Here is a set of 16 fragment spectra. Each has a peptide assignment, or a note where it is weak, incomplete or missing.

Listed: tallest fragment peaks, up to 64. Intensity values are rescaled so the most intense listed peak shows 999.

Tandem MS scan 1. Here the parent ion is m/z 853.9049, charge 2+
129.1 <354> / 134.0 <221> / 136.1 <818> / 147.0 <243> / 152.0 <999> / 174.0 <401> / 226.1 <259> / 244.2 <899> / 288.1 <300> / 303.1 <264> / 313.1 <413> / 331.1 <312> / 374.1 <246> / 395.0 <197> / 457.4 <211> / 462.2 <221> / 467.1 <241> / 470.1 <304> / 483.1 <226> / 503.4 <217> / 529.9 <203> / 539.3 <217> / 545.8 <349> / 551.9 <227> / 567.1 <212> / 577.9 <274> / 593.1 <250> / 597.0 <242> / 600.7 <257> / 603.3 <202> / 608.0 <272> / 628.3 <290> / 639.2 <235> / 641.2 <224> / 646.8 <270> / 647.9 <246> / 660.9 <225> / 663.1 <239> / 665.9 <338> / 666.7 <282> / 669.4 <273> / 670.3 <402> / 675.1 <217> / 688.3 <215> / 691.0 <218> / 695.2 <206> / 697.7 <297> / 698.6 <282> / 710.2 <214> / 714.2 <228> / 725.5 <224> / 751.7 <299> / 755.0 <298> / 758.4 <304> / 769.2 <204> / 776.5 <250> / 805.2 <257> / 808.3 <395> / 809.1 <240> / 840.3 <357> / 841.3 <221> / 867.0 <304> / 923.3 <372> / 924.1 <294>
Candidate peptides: not identified
Neutral mass: 1705.795 Da

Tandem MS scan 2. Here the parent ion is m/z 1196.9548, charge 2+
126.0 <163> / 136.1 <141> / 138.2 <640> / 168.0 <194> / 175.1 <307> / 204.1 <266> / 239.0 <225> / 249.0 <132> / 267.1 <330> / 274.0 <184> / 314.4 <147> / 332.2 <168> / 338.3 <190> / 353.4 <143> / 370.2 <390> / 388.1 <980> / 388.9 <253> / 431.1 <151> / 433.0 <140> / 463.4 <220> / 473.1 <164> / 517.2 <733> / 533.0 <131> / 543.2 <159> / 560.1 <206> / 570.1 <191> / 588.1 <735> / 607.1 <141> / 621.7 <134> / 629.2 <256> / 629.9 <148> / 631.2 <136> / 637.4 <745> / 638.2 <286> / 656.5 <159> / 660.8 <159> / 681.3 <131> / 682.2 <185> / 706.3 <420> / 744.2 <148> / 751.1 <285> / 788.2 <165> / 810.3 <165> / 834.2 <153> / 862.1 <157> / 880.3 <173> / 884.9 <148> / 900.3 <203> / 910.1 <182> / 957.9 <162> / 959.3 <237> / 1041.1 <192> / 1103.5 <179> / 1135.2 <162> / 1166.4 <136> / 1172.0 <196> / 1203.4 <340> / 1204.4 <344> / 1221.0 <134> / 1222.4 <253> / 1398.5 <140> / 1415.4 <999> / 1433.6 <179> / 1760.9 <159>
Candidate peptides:
- SYHEAYEPDYGGGYS(ph)PSYDR: 95%
Elemental formula: C103H134N25O40P | Precursor mass error: -0.3 ppm | Share of listed intensity explained: 44% | Backbone bonds with an ion: 7 of 19 | Neutral mass: 2391.895 Da | Residues the ladder does not order: S1-H3, P8-S15, P16-D19
Fragment annotation: imm Y at 136.1; y1 at 175.1; b3 at 388.1; b3 iso1 at 388.9; b4 at 517.2; a5 at 560.1; b5-18 at 570.1; b5 at 588.1; y5 at 637.4; y5 iso1 at 638.2; y6-98 at 706.3; b6 at 751.1; b7 at 880.3; b8-18 at 959.3; y11-98 at 1203.4; a13 or y12-18 at 1398.5; y13-98 at 1415.4

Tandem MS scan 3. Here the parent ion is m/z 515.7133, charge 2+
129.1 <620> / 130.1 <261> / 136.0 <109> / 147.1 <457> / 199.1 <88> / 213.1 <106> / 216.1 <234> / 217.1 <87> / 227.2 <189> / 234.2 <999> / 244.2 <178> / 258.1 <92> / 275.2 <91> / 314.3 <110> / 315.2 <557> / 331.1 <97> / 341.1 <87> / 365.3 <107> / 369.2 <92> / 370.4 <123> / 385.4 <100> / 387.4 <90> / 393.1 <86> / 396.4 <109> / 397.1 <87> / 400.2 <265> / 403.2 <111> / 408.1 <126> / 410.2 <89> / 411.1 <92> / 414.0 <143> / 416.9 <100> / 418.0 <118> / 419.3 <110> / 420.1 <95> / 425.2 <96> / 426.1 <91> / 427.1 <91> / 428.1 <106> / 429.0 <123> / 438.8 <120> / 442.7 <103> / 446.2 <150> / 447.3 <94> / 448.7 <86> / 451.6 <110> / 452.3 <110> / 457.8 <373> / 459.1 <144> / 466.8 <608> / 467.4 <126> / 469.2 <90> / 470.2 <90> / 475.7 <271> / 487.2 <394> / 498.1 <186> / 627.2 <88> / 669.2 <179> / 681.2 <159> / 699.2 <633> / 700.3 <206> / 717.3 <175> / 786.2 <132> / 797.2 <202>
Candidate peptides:
- SRSSS(ph)PDSK: 85%
- SRSS(ph)SPDSK: 5%
The site of the modification is ambiguous.
Elemental formula: C36H64N13O20P | Precursor mass error: -0.7 ppm | Share of listed intensity explained: 43% | Backbone bonds with an ion: 5 of 8 | Neutral mass: 1029.412 Da | Residues the ladder does not order: S1-R2, S4-S5, P6-D7
Fragment annotation, assuming the first: y1-18 at 129.1; y1 at 147.1; a2 or y2-18 at 216.1; b2-17 at 227.2; y2 at 234.2; b2 at 244.2; b3 at 331.1; b4-18 at 400.2; y4 at 446.2; precursor-98(2+) at 466.8; b5-98 at 487.2; b7-98 at 699.2; y6 at 700.3

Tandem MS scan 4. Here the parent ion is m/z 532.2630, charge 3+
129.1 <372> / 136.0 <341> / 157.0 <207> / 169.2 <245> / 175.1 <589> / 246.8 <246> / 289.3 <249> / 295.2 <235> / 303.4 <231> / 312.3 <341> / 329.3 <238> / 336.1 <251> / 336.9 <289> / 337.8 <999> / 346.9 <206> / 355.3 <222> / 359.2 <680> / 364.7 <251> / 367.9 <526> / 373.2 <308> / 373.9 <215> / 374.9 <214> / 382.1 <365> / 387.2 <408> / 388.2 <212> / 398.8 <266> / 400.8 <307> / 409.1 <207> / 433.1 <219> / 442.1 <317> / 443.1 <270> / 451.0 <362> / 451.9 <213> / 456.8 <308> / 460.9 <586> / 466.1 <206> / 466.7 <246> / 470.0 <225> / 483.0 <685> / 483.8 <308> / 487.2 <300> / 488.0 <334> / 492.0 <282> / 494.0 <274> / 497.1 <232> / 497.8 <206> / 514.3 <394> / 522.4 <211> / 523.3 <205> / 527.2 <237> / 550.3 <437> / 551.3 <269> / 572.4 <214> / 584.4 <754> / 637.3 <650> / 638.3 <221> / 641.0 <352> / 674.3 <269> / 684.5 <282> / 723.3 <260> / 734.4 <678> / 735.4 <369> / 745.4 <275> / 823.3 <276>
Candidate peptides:
- ESHRLS(ph)APSYLVR: 90%
- ES(ph)HRLSAPSYLVR: 10%
The site of the modification is ambiguous.
Elemental formula: C66H108N21O23P | Precursor mass error: +0.4 ppm | Share of listed intensity explained: 30% | Backbone bonds with an ion: 6 of 12 | Neutral mass: 1593.767 Da | Residues the ladder does not order: E1-L5, S6-A7, L11-V12
Fragment annotation, assuming the first: imm Y at 136.0; y1-18 at 157.0; y1 at 175.1; b5(2+) at 312.3; b3-18 at 336.1; b6-98(2+) at 346.9; y6(2+) at 367.9; y3 at 387.2; y8(2+) at 487.2; y4 at 550.3; y10-98(2+) at 572.4; y5 at 637.3; y5 iso1 at 638.3; y11-98(2+) at 641.0; y12-98(2+) at 684.5; y6 at 734.4; y6 iso1 at 735.4

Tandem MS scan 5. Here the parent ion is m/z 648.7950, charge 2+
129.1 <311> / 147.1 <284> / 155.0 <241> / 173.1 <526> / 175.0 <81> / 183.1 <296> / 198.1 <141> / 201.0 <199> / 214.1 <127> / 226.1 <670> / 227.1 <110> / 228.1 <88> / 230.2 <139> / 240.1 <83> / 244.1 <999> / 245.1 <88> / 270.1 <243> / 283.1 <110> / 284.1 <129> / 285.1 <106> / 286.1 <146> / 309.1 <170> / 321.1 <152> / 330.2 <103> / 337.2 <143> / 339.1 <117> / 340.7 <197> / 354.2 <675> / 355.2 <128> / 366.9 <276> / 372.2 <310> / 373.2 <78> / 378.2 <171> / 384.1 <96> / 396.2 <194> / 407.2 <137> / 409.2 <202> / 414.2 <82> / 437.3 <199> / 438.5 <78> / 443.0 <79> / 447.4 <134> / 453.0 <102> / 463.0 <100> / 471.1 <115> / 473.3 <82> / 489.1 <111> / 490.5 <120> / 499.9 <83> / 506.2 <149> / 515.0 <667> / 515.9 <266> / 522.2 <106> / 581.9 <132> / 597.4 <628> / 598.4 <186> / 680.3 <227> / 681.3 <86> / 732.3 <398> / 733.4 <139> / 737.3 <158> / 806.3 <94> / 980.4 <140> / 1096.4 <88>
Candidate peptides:
- EASSGST(ph)PQKPK: 65%
- EAS(ph)SGSTPQKPK: 15%
- EASS(ph)GSTPQKPK: 15%
The site of the modification is ambiguous.
Neutral mass: 1295.575 Da
Fragment annotation, assuming the first: y1-18 at 129.1; y1 at 147.1; a2 at 173.1; b2-18 at 183.1; b2 at 201.0; y2-18 at 226.1; y2 at 244.1; b3-18 at 270.1; y6-98(2+) at 340.7; y3-18 at 354.2; y3 at 372.2; y3 iso1 at 373.2; b5-18 at 414.2; y10-98(2+) at 499.9; y5 at 597.4; y5 iso1 at 598.4; y6-98 at 680.3; y6-98 iso1 at 681.3; y10 at 1096.4

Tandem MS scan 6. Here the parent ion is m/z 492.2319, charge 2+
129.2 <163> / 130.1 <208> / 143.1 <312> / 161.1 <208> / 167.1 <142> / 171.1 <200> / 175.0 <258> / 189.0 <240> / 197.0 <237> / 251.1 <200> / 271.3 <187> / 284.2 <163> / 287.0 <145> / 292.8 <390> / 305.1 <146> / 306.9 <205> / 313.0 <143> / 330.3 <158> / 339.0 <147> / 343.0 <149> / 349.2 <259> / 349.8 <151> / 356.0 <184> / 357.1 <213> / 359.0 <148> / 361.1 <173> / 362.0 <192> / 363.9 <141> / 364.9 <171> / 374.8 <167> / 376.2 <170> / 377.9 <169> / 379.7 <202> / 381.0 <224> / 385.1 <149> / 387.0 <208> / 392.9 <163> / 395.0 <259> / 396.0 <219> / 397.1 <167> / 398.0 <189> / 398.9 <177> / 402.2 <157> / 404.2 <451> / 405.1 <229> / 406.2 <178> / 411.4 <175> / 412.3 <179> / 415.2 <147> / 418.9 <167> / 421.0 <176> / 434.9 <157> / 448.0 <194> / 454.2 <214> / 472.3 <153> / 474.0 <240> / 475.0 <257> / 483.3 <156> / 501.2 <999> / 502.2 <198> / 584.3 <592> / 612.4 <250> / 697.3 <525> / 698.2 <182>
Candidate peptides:
- STLT(ph)PTQR: 98%
Elemental formula: C37H67N12O17P | Precursor mass error: +0.8 ppm | Share of listed intensity explained: 32% | Backbone bonds with an ion: 4 of 7 | Neutral mass: 982.449 Da | Residues the ladder does not order: S1-T2, L3-T4, T6-Q7
Fragment annotation: a2 at 161.1; b2-18 at 171.1; y1 at 175.0; b2 at 189.0; b3-18 at 284.2; y5-98(2+) at 292.8; b4-98 at 385.1; y3 at 404.2; y4 at 501.2; y4 iso1 at 502.2; y5-98 at 584.3; y6-98 at 697.3; y6-98 iso1 at 698.2

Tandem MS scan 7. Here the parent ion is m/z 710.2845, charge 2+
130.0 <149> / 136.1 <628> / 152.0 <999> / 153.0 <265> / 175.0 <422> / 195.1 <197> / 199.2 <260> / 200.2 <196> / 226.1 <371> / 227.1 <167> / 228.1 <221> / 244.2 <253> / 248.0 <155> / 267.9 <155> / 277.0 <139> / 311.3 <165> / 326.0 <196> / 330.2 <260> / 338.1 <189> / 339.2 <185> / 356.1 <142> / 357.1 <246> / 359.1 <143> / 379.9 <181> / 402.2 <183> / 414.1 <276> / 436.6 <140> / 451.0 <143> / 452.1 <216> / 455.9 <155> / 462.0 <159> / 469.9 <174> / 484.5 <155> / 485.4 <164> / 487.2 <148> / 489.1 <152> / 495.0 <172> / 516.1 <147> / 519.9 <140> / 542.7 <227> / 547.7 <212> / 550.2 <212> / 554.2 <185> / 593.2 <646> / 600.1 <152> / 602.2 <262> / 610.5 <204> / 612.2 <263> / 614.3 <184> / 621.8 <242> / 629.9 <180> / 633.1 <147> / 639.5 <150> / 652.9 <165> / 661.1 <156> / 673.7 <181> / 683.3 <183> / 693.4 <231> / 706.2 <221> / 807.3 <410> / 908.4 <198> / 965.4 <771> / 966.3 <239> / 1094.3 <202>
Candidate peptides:
- S(ph)ASEGTTLSSEDR: 80%
- SAS(ph)EGTTLSSEDR: 20%
The site of the modification is ambiguous.
Neutral mass: 1418.554 Da
Fragment annotation, assuming the first: y1 at 175.0; b3-98 at 228.1; b3 at 326.0; b4-98 at 357.1; b5-98 at 414.1; y4-17 at 489.1; y10(2+) at 547.7; y5 at 593.2; y6 at 706.2; y7 at 807.3; y8 at 908.4; y9 at 965.4; y9 iso1 at 966.3; y10 at 1094.3

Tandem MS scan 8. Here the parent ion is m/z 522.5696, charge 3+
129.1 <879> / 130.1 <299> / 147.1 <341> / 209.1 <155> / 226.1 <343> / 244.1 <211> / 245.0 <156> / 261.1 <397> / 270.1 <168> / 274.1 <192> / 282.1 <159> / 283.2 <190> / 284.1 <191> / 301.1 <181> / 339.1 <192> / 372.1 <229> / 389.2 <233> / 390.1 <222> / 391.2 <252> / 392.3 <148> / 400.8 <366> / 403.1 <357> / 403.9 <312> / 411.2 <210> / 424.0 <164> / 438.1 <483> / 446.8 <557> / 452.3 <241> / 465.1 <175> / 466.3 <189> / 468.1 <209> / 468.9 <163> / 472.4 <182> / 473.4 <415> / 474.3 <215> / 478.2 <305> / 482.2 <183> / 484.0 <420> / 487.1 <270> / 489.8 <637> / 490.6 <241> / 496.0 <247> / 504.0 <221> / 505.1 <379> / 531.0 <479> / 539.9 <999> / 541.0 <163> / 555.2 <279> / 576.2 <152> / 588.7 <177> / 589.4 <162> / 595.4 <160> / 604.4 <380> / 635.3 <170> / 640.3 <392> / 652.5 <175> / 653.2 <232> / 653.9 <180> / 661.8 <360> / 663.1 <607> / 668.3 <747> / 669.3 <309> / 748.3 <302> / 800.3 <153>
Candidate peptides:
- RLS(ph)ESLHSADENK: 98%
Elemental formula: C60H101N20O27P | Precursor mass error: -0.8 ppm | Share of listed intensity explained: 46% | Backbone bonds with an ion: 8 of 12 | Neutral mass: 1564.687 Da | Residues the ladder does not order: R1-L2, S3-L6
Fragment annotation: a1 or y1-18 at 129.1; y1 at 147.1; y2 at 261.1; b2 at 270.1; b3-98 at 339.1; y3-18 at 372.1; y7(2+) at 400.8; b7-98(2+) or b11-98(3+) at 403.1; b8-98(2+) at 446.8; b7(2+) at 452.3; b9-98(2+) at 482.2; precursor-98(3+) at 489.8; b8(2+) at 496.0; y4 at 505.1; b9(2+) at 531.0; b10-98(2+) at 539.9; b5-98 at 555.2; y5 at 576.2; b10(2+) at 588.7; b11-98(2+) at 604.4; b5 or b11(2+) at 653.2; y6 at 663.1; y7 at 800.3

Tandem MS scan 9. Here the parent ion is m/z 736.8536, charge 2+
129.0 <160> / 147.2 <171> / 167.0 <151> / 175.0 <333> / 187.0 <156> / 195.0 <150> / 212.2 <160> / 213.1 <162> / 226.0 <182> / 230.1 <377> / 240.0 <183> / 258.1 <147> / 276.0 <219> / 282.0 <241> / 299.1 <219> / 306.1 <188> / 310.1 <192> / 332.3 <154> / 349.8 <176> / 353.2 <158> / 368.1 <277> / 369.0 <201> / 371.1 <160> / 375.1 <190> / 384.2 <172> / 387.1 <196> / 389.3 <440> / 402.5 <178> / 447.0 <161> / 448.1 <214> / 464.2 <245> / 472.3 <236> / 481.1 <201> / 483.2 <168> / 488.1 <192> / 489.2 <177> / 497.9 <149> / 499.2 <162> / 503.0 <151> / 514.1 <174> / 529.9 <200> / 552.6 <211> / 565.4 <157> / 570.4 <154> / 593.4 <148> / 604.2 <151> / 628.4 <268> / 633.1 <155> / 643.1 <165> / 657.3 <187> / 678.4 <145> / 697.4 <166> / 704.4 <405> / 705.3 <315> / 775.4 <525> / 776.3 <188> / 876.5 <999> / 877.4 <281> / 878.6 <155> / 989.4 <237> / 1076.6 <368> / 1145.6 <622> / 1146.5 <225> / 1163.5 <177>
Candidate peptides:
- TQS(ph)SLTASEVLTR: 75%
- TQSS(ph)LTASEVLTR: 20%
- T(ph)QSSLTASEVLTR: 5%
The site of the modification is ambiguous.
Neutral mass: 1471.693 Da
Fragment annotation, assuming the first: y1 at 175.0; b2-18 at 212.2; b2-17 at 213.1; b2 at 230.1; y2-18 at 258.1; y2 at 276.0; b3-98 at 299.1; y3 at 389.3; b5-98 at 499.2; y6 at 704.4; y7 at 775.4; y7 iso1 at 776.3; y8 at 876.5; y8 iso1 at 877.4; y9 at 989.4; y10 at 1076.6; y11-98 at 1145.6; y11-98 iso1 at 1146.5

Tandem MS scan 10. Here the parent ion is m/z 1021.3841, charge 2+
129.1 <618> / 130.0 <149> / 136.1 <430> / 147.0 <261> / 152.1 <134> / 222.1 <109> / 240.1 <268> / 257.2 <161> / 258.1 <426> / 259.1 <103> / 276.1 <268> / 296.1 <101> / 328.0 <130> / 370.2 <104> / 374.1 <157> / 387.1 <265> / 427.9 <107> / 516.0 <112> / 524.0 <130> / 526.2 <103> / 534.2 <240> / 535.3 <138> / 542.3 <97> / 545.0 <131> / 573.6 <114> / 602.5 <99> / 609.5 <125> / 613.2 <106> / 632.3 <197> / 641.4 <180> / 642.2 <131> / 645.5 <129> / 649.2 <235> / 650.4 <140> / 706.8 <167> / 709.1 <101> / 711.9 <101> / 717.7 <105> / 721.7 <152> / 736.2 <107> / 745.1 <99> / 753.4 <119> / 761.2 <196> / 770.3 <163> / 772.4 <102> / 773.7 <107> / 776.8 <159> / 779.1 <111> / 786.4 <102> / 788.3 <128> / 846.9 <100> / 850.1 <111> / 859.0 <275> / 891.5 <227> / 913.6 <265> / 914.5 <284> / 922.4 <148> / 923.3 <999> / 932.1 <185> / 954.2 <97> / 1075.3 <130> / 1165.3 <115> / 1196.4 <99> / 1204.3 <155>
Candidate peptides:
- KKAS(ph)EDES(ph)DLEDEEEK at M+1: 99%
Elemental formula: C75H123N19O43P2 | Share of listed intensity explained: 29% | Backbone bonds with an ion: 7 of 15 | Neutral mass: 2040.754 Da (M+1 peak) | Residues the ladder does not order: A3-S4, E5-D9, L10-E11
Fragment annotation: y1-18 at 129.1; y1 at 147.0; b2-17 at 240.1; b2 at 257.2; y2-18 at 258.1; y2 at 276.1; b5-98 at 526.2; y4 at 534.2; b6-98 at 641.4; y5 at 649.2; b7-98 at 770.3; y12(2+) at 773.7; y7 at 891.5

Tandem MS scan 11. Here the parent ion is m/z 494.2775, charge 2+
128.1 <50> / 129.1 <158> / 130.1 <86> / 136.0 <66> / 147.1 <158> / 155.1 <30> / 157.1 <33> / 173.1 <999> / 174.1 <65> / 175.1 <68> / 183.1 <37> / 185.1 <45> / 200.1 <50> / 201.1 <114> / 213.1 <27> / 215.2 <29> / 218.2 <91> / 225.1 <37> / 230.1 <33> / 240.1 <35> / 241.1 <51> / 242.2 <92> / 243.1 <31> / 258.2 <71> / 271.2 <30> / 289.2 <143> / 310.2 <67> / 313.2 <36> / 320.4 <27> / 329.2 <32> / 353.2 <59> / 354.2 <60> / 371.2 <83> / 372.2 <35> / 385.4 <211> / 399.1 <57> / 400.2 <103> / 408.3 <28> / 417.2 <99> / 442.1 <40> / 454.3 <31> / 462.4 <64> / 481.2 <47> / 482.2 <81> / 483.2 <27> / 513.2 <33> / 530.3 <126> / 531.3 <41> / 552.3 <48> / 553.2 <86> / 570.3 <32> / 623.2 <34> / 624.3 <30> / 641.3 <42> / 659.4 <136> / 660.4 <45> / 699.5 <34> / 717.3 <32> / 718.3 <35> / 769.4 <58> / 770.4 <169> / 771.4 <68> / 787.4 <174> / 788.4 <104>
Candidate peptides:
- SIQELQAAK: 90%
Elemental formula: C42H74N12O15 | Precursor mass error: +0.8 ppm | Share of listed intensity explained: 64% | Backbone bonds with an ion: 7 of 8 | Neutral mass: 986.540 Da | Residues the ladder does not order: S1-I2
Fragment annotation: y1-18 at 129.1; y1 at 147.1; a2 at 173.1; b2-18 at 183.1; y2-18 at 200.1; b2 at 201.1; y2 at 218.2; y3-18 at 271.2; y3 at 289.2; b3 at 329.2; y7-18(2+) at 385.4; y4-17 at 400.2; y4 at 417.2; y5 at 530.3; y5 iso1 at 531.3; b5-18 at 553.2; y6-18 at 641.3; y6 at 659.4; y6 iso1 at 660.4; b6 at 699.5; y7-18 at 769.4; b7 at 770.4; b7 iso1 at 771.4; y7 at 787.4; y7 iso1 at 788.4

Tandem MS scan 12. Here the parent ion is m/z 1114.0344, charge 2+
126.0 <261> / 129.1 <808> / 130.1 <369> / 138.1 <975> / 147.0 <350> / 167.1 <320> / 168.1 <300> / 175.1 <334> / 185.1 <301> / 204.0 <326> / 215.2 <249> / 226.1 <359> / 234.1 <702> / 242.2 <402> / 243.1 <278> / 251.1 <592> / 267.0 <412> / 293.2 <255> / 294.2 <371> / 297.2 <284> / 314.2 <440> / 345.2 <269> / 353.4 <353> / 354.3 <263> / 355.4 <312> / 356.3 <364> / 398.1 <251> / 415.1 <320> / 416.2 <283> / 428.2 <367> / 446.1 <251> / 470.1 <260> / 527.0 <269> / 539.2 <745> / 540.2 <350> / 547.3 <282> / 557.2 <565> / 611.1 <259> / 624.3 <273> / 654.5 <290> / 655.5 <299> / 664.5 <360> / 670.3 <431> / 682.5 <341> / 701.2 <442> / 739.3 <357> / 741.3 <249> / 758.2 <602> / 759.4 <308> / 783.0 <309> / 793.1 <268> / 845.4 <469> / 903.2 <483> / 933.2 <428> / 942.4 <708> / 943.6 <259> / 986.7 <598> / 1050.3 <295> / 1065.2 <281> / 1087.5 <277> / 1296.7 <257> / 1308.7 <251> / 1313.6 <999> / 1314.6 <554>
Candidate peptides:
- SS(ph)PYGTLKPEEISGPGLAESK: 55%
- S(ph)SPYGTLKPEEISGPGLAESK: 25%
- SSPYGT(ph)LKPEEISGPGLAESK: 15%
The site of the modification is ambiguous.
Neutral mass: 2226.054 Da
Fragment annotation, assuming the first: y1-18 at 129.1; y1 at 147.0; y2 at 234.1; y3-18 at 345.2; y5 at 547.3; y7 at 701.2; y8-17 at 741.3; y8 at 758.2; y9 at 845.4; precursor-98(2+) at 1065.2; y11 at 1087.5; y13-17 at 1296.7; y13 at 1313.6; y13 iso1 at 1314.6

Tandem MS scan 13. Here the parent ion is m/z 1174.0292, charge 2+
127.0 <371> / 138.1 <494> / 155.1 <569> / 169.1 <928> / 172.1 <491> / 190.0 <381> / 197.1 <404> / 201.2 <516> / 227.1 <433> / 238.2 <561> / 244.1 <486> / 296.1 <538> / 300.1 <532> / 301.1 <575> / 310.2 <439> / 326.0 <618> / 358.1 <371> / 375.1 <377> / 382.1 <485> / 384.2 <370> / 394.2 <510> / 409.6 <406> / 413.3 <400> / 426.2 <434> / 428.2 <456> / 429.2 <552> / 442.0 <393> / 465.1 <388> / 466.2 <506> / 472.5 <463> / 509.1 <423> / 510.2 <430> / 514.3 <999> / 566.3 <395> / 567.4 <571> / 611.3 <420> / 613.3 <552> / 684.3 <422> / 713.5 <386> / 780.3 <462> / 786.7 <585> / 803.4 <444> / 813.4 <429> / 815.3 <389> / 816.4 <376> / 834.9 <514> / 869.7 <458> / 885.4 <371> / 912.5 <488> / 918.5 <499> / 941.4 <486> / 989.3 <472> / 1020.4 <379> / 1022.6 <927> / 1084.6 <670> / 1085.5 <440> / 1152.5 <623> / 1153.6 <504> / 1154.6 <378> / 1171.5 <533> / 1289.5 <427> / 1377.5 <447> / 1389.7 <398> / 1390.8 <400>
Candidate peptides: no peptide assigned
Neutral mass: 2346.044 Da

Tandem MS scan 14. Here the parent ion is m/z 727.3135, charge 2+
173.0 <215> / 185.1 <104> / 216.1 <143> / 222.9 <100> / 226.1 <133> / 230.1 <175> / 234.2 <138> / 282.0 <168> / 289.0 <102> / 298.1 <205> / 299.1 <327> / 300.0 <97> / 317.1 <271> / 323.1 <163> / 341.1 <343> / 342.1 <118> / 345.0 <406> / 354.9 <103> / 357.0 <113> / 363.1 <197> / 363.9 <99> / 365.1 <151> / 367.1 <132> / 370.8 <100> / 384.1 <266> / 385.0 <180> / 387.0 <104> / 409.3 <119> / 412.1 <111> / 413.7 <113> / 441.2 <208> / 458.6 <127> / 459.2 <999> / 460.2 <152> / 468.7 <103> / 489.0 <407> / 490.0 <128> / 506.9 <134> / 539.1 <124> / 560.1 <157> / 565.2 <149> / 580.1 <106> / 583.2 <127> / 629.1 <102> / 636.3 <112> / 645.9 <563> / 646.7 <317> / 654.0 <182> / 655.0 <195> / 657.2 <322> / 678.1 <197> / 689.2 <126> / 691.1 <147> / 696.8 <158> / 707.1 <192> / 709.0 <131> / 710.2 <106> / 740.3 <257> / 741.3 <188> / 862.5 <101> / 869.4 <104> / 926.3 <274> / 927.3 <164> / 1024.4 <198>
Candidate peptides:
- GGDSIGET(ph)PTPGASK: 98%
Elemental formula: C56H93N16O27P | Precursor mass error: -0.6 ppm | Share of listed intensity explained: 34% | Backbone bonds with an ion: 7 of 14 | Neutral mass: 1452.612 Da | Residues the ladder does not order: G1-D3, G6-T8, P11-A13, S14-K15
Fragment annotation: y2-18 at 216.1; b3 at 230.1; y2 at 234.2; a4 at 289.0; b4-18 at 299.1; b4 at 317.1; b5-18 at 412.1; y5-18 at 441.2; y5 at 459.2; y5 iso1 at 460.2; y6 at 560.1; y7 at 657.2; y8-98 at 740.3; y9-98 at 869.4; y10-98 at 926.3; y10-98 iso1 at 927.3; y10 at 1024.4

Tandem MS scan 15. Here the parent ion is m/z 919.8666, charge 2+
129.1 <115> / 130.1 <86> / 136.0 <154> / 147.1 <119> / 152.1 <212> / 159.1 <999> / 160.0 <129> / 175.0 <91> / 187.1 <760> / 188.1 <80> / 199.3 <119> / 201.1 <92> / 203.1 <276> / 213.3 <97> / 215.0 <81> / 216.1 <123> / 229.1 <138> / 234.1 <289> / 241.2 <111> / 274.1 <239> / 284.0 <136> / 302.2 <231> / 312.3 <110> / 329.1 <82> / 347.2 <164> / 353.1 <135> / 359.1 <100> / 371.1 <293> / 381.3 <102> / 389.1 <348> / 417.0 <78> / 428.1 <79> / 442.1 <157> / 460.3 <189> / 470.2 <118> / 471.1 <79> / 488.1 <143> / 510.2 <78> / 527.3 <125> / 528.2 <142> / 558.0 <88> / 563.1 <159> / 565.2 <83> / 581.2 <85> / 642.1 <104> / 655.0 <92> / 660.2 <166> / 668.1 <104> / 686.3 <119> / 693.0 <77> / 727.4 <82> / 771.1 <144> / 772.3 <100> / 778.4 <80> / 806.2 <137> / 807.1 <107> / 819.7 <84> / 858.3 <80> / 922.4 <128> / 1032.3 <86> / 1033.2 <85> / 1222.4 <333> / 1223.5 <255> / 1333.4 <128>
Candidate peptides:
- SVSDVEGDEDY(ph)SEISK: 80%
- SVSDVEGDEDYS(ph)EISK: 20%
The site of the modification is ambiguous.
Neutral mass: 1837.719 Da
Fragment annotation, assuming the first: y1-18 at 129.1; y1 at 147.1; a2 at 159.1; b2 at 187.1; y2-18 at 216.1; y2 at 234.1; b3 at 274.1; y3 at 347.2; b4-18 at 371.1; b4 at 389.1; a5 at 460.3; b5-18 at 470.2; b5 at 488.1; y6 at 806.2; y10 at 1222.4; y10 iso1 at 1223.5

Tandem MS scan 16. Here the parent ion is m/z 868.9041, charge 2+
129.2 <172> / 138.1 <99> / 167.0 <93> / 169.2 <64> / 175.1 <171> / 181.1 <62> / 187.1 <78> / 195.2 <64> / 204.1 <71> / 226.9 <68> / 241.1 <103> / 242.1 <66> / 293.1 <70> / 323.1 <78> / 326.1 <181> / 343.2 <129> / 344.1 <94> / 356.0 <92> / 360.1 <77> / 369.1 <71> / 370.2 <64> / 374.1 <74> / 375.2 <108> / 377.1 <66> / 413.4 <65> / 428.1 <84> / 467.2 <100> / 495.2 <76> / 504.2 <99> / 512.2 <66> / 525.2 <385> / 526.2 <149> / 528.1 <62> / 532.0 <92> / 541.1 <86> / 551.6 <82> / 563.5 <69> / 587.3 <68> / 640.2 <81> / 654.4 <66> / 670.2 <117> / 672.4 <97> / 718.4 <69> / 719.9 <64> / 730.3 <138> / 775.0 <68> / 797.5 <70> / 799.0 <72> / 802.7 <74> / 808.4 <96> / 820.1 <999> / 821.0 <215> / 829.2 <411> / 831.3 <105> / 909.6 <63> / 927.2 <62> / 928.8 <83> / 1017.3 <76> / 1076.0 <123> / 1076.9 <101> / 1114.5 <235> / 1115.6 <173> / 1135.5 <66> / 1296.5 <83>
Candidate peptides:
- WRLS(ph)PGETPEESLR: 98%
Elemental formula: C72H114N21O27P | Precursor mass error: +0.3 ppm | Share of listed intensity explained: 44% | Backbone bonds with an ion: 8 of 13 | Neutral mass: 1735.794 Da | Residues the ladder does not order: W1-R2, L3-S4, G6-E7, P9-E10, S12-L13
Fragment annotation: y1 at 175.1; b2-17 at 326.1; b2 at 343.2; y3 at 375.2; a3 at 428.1; y4 at 504.2; b4-98 at 525.2; b4-98 iso1 at 526.2; y6 at 730.3; b7-98 at 808.4; precursor-98(2+) at 820.1; y7 at 831.3; y9 at 1017.3; y10 at 1114.5; y10 iso1 at 1115.6; b10-98 at 1135.5; y12-98 at 1296.5

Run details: The sample derives from Mus musculus. Instrument used: Orbitrap Fusion Lumos. The fragment scans are low resolution (about ±0.5 m/z).